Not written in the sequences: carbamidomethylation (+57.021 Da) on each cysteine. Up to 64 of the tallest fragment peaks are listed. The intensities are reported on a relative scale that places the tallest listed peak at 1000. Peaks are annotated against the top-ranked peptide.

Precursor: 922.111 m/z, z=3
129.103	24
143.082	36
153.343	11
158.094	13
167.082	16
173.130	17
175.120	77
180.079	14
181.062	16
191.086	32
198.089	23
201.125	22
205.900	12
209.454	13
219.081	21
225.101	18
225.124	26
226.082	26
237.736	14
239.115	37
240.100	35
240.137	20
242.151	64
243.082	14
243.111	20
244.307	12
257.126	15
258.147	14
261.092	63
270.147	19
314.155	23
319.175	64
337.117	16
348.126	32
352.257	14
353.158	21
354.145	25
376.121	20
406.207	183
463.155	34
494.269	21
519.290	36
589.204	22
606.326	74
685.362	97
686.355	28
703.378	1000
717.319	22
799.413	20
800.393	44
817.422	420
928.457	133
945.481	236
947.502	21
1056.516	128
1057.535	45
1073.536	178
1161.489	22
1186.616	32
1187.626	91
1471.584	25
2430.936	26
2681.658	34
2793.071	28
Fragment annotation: 158.094 y1-17; 173.130 a2; 175.120 y1; 191.086 internal SM-28; 201.125 b2; 219.081 internal SM; 240.137 internal EK-18; 242.151 internal LQ; 243.082 internal ME-18; 243.111 internal QN; 257.126 internal QQ; 258.147 internal EK; 261.092 internal ME; 314.155 b3-18; 319.175 y3; 348.126 internal SME; 376.121 internal MED; 406.207 y4; 463.155 internal SMED; 519.290 y5; 606.326 y6; 685.362 y7-18; 686.355 y7-17; 703.378 y7; 799.413 y8-18; 800.393 y8-17; 817.422 y8; 928.457 y9-17; 945.481 y9; 1056.516 y10-17; 1073.536 y10; 1186.616 y11
Possible peptides: {"ISMEDSGAEKENTSVLQQNPSLSGSR": "90%"}
PTMs: none
Chemical formula: C111H186N34O46S
Calculated mass: 2763.2981 Da
Bond coverage: 11 of 25
Organism: Homo sapiens
Order taken from the database: I1-S2, M3-V15, G24-S25

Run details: The sample was sourced from Homo sapiens. Frag. method: HCD.